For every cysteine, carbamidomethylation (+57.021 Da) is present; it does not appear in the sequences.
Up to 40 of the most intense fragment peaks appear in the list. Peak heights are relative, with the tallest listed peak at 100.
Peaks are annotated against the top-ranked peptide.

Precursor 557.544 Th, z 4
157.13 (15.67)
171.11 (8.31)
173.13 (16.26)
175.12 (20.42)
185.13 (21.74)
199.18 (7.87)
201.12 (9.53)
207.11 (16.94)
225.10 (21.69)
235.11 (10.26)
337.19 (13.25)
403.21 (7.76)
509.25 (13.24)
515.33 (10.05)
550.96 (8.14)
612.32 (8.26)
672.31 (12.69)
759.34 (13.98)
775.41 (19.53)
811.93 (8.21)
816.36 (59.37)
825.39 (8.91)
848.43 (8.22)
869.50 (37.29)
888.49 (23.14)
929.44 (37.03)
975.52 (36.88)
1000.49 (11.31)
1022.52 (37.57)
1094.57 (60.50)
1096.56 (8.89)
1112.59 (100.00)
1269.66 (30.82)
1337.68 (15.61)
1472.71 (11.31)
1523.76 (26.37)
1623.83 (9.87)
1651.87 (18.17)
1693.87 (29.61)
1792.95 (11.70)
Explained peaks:
| m/z | ion |
|---|---|
| 869.50 | y7 |
| 1693.87 | y15 |
| 1523.76 | y13 |
| 175.12 | y1 |
| 173.13 | a2 |
| 1792.95 | y16 |
| 201.12 | b2 |
| 811.93 | y14^2 |
| 403.21 | y3 |
First choice: VTSFVAVDSESHVPIQKPMR
Conf.: 90%
Formula: C98H159N27O30S; Backbone bonds with an ion: 8 of 19; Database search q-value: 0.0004; Protein match: von Willebrand factor A domain-containing protein 5A (NEMVEDRAFT_v1g92763, A7RTF3); Location: 582-601; Order not fixed by the main ion series: V1-T2, S3-F4, D8-V13, P14-K17, P18-M19

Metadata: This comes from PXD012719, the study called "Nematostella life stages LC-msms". Material from Nematostella vectensis was analysed. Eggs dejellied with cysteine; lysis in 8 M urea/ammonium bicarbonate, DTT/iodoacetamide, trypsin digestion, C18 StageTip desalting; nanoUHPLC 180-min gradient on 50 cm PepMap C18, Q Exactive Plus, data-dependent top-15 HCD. The proteins underwent trypsin digestion. These are deconvoluted peaks, so an ion of higher charge, the precursor included, can appear at its 1+ m/z.